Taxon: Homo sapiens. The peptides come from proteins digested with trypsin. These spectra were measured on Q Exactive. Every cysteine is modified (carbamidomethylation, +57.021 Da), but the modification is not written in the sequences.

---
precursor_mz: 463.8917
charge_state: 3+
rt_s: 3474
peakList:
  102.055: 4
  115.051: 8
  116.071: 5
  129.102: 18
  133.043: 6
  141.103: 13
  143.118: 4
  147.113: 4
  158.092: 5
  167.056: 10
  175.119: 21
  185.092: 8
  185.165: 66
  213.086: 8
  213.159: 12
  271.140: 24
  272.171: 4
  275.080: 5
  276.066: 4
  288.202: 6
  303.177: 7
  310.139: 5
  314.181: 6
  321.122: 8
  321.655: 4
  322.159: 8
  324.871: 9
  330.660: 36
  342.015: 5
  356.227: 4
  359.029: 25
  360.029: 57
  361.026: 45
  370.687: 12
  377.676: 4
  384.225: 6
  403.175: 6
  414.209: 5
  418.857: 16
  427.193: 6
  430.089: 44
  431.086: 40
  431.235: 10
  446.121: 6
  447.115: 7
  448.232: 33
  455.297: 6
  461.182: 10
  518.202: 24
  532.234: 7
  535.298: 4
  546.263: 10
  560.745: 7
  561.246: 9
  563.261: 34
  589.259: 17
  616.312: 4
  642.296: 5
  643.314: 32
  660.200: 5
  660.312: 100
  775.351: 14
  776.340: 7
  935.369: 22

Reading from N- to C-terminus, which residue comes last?
R, that is, arginine.

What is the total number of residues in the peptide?
Length: 10 residues.

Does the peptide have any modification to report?
Yes, as follows: a diglycine remnant of ubiquitin on K3.

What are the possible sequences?
VIK(gg)CDPDCLR
Match confidence: 0.99

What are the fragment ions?
* 660.312 = y5+
* 185.165 = a2+
* 330.660 = y5++
* 563.261 = y4+
* 448.232 = y3+
* 518.202 = internal K(gg)CD
* 935.369 = y7+
* 175.119 = y1+
* 589.259 = y8++
* 213.159 = b2+
* 288.202 = y2+
* 133.043 = imm C(cam)
* 455.297 = b3+
* 414.209 = b6++
* 158.092 = y1-NH3+
* 642.296 = y5-H2O+
* 321.655 = y5-H2O++

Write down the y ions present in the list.
y1, y2, y3, y4, y5, y7 and y8.

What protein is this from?
G1/S-specific cyclin-D1 (CCND1, P24385), residues 236 to 245.

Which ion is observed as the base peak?
At m/z 660.312 the ion is y5+, which denotes the last 5 residues (PDCLR), charge 1+.